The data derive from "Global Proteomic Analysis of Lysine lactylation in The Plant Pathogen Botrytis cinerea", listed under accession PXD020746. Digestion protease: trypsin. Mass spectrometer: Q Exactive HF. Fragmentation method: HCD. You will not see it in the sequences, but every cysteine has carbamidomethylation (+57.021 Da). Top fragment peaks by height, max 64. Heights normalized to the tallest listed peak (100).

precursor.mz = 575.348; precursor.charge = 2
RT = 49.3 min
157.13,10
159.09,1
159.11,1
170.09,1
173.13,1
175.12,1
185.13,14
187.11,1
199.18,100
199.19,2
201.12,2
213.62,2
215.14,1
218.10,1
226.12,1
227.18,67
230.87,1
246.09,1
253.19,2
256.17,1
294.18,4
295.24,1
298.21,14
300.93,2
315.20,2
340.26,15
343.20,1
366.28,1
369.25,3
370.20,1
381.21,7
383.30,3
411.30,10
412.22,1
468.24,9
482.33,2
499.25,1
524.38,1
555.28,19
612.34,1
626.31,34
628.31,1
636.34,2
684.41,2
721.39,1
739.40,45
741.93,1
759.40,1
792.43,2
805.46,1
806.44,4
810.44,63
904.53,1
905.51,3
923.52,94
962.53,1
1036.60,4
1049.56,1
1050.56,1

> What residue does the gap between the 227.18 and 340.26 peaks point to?
The gap is 113.08, which matches leucine or isoleucine (L/I), residue mass 113.08.

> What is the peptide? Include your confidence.
LIIALASSSFK
Conf.: 0.99
Close rivals: none

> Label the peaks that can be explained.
{"157.13": "IA-CO internal", "185.13": "IA internal", "199.18": "a2", "227.18": "b2", "256.17": "ALA internal", "294.18": "y2", "298.21": "IIA internal", "340.26": "b3", "343.20": "ALAS internal", "369.25": "IALA internal", "370.20": "y7++", "381.21": "y3", "383.30": "a4", "411.30": "b4", "468.24": "y4", "524.38": "b5", "555.28": "y5", "626.31": "y6", "721.39": "y7-H2O", "739.40": "y7", "792.43": "y8-H2O", "810.44": "y8", "905.51": "y9-H2O", "923.52": "y9", "1036.60": "y10"}

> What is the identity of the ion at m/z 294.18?
Assignment for m/z 294.18: y2, i.e. the last 2 residues (FK), charge 1+.

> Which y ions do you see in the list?
y2, y3, y4, y5, y6, y7, y8, y9 and y10.

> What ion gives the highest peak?
m/z 199.18: a2, the first 2 residues (LI), charge 1+, minus CO.